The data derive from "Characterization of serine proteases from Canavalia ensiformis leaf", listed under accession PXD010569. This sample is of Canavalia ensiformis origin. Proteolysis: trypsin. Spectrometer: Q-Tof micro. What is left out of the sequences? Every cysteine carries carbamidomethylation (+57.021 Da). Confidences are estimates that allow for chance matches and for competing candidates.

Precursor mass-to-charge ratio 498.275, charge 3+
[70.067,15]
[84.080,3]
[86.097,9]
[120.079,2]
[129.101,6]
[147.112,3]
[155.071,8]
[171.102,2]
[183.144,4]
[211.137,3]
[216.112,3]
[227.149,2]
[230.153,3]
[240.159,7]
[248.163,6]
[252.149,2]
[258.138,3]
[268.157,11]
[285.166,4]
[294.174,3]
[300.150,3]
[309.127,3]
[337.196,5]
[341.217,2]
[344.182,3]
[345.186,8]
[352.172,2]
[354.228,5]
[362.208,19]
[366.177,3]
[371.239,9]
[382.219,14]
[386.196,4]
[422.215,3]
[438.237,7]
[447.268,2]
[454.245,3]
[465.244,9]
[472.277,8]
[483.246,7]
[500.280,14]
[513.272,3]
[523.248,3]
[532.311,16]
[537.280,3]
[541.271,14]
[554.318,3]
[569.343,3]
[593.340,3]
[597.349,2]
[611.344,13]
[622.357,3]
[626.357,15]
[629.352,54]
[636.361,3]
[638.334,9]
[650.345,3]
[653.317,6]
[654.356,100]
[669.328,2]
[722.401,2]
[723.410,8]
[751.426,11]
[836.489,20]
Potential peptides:
  ITREPGPLPGINTK (confidence 0.99)
Mods: none
Formula: C66H113N19O20
Source protein: Lactoylglutathione lyase (VNO77_00283, A0AAN9R492)
Residues: 323-336
Order taken from the database: I1-R3, G10-I11
Labelled peaks: 147.112 -> y1; 248.163 -> y2; 362.208 -> y3; 532.311 -> y5; 629.352 -> y6; 371.239 -> b3; 500.280 -> b4; 597.349 -> b5; 654.356 -> b6; 751.426 -> b7; 129.101 -> y1-18; 230.153 -> y2-18; 344.182 -> y3-18; 345.186 -> y3-17; 258.138 -> y5-17^2; 611.344 -> y6-18; 483.246 -> b4-17; 636.361 -> b6-18; 472.277 -> b9-18^2; 569.343 -> a5; 626.357 -> a6; 723.410 -> a7; 70.067 -> immonium P; 84.080 -> immonium K-17; 86.097 -> immonium L/I